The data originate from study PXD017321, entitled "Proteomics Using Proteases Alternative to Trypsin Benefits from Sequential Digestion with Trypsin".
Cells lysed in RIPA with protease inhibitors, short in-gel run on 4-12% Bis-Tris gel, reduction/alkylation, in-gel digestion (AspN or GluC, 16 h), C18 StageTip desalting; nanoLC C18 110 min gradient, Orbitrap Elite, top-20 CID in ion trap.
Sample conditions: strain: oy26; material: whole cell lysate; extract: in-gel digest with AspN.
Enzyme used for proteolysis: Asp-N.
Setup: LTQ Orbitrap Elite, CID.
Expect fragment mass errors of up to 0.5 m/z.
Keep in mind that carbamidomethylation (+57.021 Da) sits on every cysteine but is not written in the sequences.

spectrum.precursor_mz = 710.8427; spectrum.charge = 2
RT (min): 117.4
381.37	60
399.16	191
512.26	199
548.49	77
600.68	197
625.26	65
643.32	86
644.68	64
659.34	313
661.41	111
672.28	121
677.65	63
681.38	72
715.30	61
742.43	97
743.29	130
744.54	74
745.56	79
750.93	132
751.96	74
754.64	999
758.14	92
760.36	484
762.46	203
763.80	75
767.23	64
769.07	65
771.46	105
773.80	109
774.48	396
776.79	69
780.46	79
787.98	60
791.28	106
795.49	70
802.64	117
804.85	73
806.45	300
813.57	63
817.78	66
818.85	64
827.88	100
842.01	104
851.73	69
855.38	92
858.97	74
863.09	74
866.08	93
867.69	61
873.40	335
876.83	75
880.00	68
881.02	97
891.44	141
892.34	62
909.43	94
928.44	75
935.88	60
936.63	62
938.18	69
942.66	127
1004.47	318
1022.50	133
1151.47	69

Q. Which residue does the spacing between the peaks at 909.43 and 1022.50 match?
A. The residue matching the gap of 113.07 is leucine or isoleucine (L/I), residue mass 113.08.

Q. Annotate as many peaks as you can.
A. 399.16 -> y3 or b4-H2O; 512.26 -> y4; 643.32 -> b6-H2O; 659.34 -> y5; 661.41 -> b6; 742.43 -> y6-H2O; 743.29 -> y6-NH3; 760.36 -> y6; 762.46 -> b7; 855.38 -> y7-H2O; 873.40 -> y7; 891.44 -> b8-H2O; 892.34 -> b8-H2O 13C; 909.43 -> b8; 1004.47 -> y8; 1022.50 -> b9; 1151.47 -> b10

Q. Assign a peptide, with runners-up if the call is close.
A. {"DSTLMLTFIENH": "99%"}

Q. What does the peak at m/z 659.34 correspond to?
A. m/z 659.34: y5, the last 5 residues (FIENH), charge 1+.